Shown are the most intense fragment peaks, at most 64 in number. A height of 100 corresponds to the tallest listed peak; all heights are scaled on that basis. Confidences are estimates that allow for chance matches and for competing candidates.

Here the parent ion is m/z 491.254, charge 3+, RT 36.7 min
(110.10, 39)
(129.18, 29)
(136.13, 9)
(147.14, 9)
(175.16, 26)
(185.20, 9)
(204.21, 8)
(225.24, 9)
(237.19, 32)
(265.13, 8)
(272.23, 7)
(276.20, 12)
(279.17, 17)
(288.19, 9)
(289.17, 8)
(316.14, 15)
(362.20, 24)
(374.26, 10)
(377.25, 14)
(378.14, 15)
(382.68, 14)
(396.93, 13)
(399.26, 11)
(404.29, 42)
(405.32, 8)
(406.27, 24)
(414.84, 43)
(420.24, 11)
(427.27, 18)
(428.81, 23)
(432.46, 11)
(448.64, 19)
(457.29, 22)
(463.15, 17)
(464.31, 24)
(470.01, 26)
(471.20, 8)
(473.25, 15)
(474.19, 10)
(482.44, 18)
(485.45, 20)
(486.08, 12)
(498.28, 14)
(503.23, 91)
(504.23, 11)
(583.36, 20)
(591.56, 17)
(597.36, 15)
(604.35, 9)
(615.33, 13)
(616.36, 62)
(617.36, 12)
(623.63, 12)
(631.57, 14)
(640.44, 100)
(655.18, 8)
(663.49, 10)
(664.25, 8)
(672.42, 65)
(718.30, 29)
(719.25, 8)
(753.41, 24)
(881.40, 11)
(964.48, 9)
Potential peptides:
1. KPW(+31.99)M(+15.99)QHLVQTR (prob. 90%)
Calculated monoisotopic mass: 1470.7402 Da; Explained intensity: 42%; Bonds covered: 8 of 10; Protein match: Uncharacterized protein (SPN3US_0165, G5DEQ8); Neutral mass: 1470.740 Da; Order not fixed by the main ion series: P2-M4
Peak annotations:
110.10,imm(H)
175.16,y1
276.20,y2
377.25,y6^2
404.29,y3
405.32,y3 isotope
428.81,b6^2
503.23,y4
504.23,y4 isotope
616.36,y5
617.36,y5 isotope
640.44,b10-H2O^2
672.42,y10^2
753.41,y6
881.40,y7

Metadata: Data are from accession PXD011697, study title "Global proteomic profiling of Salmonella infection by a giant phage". Sample from Salmonella phage SPN3US. Conditions of this sample: material: cells; medium: M9CA medium with glucose. Digestion was done with trypsin. Instrument for these spectra: Orbitrap Fusion Lumos. Fragment tolerance: 0.5 m/z.